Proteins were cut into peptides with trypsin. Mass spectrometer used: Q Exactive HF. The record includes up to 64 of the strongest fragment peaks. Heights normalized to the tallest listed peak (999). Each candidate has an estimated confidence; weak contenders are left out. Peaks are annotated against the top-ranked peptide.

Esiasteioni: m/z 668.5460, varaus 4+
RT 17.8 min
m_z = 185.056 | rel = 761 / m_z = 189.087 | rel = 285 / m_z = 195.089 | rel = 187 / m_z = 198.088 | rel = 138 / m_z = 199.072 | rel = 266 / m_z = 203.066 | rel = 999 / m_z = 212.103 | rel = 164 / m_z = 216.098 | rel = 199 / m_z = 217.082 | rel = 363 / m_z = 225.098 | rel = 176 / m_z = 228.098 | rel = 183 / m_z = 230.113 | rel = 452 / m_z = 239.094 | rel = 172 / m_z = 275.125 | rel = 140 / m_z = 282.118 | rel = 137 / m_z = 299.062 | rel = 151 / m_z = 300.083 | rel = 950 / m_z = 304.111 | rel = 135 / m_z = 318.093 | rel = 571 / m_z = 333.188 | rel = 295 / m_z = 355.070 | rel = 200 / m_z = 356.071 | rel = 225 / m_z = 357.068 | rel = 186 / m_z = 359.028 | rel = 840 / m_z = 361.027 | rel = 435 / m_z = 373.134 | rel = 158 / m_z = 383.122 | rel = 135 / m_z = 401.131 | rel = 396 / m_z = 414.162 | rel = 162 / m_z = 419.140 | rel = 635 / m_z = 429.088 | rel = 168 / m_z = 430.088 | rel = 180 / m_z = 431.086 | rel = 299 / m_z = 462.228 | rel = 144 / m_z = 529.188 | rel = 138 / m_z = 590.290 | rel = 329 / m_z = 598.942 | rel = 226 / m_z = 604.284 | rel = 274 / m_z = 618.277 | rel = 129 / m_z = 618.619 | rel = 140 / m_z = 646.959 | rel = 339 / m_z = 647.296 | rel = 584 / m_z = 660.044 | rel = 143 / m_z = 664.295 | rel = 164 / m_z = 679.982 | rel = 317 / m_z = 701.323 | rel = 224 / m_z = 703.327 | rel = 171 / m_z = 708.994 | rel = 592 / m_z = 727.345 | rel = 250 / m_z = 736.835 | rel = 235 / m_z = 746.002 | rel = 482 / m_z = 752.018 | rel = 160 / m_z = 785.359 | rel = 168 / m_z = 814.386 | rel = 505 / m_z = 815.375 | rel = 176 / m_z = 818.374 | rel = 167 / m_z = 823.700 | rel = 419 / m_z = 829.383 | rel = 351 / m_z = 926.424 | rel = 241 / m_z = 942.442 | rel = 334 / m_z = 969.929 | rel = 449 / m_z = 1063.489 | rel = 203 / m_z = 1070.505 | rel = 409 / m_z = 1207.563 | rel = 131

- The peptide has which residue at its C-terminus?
  R (arginine).

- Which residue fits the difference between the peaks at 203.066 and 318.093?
  The residue matching the gap of 115.027 is aspartate (D), residue mass 115.027.

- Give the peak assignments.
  {"333.19": "y3 +SAR", "462.23": "y4 +E", "590.29": "y5 +Q", "727.35": "y6 +H", "814.39": "y7 +S", "942.44": "y8 +Q", "1070.51": "y9 +Q", "1207.56": "y10 +H", "604.28": "y10(2+)", "701.32": "y12(2+) +GH", "736.84": "y13(2+) +A", "829.38": "y15(2+) +GQ", "598.94": "y16(3+) +H", "926.42": "y17(2+) +G", "969.93": "y18(2+) +S", "646.96": "y18(3+)", "679.98": "y19(3+) +V", "708.99": "y20(3+) +S", "785.36": "y22(3+) +TQ", "823.70": "y23(3+) +D", "203.07": "b2 +DS", "318.09": "b3 +D", "419.14": "b4 +T", "185.06": "b2-H2O", "300.08": "b3-H2O", "401.13": "b4-H2O", "529.19": "b5-H2O", "664.30": "precursor-NH3(4+)", "189.09": "internal-DT-CO", "195.09": "internal-GH", "198.09": "internal-QS-H2O", "199.07": "internal-DT-H2O", "212.10": "internal-TQ-H2O", "216.10": "internal-QS", "217.08": "internal-DT", "225.10": "internal-SH", "230.11": "internal-TQ", "275.13": "internal-HH", "282.12": "internal-SGH", "304.11": "internal-SDT", "647.30": "y18(3+) isotope"}

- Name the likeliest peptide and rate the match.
  DSDTQSVSGHGQAGHHQQSHQESAR, almost certain, 99%

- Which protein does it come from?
  Filaggrin (FLG, P20930), residues 756 to 780.

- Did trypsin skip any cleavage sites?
  Zero.

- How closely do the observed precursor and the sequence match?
  Since the calculated m/z is 668.5452, the error works out to +1.3 ppm.